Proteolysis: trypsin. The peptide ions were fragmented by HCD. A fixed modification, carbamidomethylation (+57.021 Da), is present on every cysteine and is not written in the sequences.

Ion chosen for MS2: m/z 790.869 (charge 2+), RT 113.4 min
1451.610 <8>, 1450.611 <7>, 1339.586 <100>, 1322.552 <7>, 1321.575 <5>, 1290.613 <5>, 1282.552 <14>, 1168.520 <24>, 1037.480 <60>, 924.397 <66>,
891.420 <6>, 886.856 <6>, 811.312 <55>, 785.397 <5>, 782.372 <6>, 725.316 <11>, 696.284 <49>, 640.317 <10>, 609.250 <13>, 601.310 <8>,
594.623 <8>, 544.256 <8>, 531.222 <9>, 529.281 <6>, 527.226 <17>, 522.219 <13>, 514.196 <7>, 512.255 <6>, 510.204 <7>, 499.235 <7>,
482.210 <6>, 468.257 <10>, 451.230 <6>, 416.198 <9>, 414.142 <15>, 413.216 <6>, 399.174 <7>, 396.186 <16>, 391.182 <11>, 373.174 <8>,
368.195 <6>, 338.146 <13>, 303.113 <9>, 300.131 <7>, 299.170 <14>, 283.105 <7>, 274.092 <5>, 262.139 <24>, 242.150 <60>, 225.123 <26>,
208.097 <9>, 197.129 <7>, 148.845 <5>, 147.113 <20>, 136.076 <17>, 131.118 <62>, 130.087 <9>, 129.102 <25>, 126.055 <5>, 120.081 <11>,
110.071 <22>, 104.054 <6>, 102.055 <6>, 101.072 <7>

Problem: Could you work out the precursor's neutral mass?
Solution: 1579.723 Da. Working: subtract the proton mass 1.00728 from the m/z, then multiply by 2.

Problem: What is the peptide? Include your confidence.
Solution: LQGNMLLN(deam)SSMEDK
Conf.: confident

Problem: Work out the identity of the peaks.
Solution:
  1339.586 y12
  924.397 y8
  242.150 b2
  1037.480 y9
  811.312 y7
  696.284 y6
  225.123 b2-NH3
  129.102 y1-H2O
  1168.520 y10
  262.139 y2
  147.113 y1
  527.226 b5-NH3
  396.186 b4-NH3
  1282.552 y11
  299.170 b3
  522.219 y4
  609.250 y5
  725.316 y13-H2O²⁺
  391.182 y3
  640.317 b6-NH3
  130.087 y1-NH3
  303.113 int. GNM
  416.198 int. GNML
  544.256 b5
  1451.610 y13-NH3 isotope
  373.174 y3-H2O
  1450.611 y13-NH3
  101.072 imm. Q
  300.131 int. QGN
  1322.552 y12-NH3
  104.054 imm. M
  413.216 b4
  102.055 imm. E
  1321.575 y12-H2O